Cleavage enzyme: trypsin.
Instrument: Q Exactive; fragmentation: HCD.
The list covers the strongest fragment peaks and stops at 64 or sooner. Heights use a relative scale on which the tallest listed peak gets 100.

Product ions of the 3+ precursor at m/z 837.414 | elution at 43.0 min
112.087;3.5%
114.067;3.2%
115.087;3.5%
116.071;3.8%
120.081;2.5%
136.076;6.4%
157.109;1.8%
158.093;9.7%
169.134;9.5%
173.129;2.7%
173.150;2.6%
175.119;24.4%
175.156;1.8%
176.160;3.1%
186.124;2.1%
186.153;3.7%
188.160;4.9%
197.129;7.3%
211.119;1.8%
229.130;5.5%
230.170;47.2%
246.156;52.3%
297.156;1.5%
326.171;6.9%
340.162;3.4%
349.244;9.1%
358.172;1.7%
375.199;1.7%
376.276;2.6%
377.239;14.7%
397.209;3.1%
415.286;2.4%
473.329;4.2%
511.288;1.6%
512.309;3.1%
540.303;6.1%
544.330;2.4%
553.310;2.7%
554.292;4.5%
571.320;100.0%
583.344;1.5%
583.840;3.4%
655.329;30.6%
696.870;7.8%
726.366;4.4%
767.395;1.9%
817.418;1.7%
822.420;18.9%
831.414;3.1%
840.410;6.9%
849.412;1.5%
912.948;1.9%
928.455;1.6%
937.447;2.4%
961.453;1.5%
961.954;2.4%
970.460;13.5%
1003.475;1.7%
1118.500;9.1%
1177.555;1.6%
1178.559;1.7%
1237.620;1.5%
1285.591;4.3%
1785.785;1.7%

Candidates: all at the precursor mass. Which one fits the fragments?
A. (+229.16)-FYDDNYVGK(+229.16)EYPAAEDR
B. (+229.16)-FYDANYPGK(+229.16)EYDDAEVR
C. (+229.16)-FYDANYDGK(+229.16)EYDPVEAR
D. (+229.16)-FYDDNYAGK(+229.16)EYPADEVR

Final answer: C, (+229.16)-FYDANYDGK(+229.16)EYDPVEAR.

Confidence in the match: 99%
Marked peaks:
175.119 y1
246.156 y2
375.199 y3
571.320 y5
849.412 y7
696.870 y10(2+)
928.455 y14(2+)
377.239 b1
540.303 b2
655.329 b3
726.366 b4
840.410 b5
1003.475 b6
1118.500 b7
831.414 b10(2+)
912.948 b11(2+)
970.460 b12(2+)
157.109 y1-18
158.093 y1-17
229.130 y2-17
358.172 y3-17
553.310 y5-18
554.292 y5-17
961.453 b12-18(2+)
961.954 b12-17(2+)
349.244 a1
512.309 a2
169.134 internal PV-28
197.129 internal PV
326.171 internal PVE
397.209 internal PVEA
415.286 internal GK(+229.16)
544.330 internal GK(+229.16)E
112.087 immonium R-17
120.081 immonium F
136.076 immonium Y
230.170 tag ion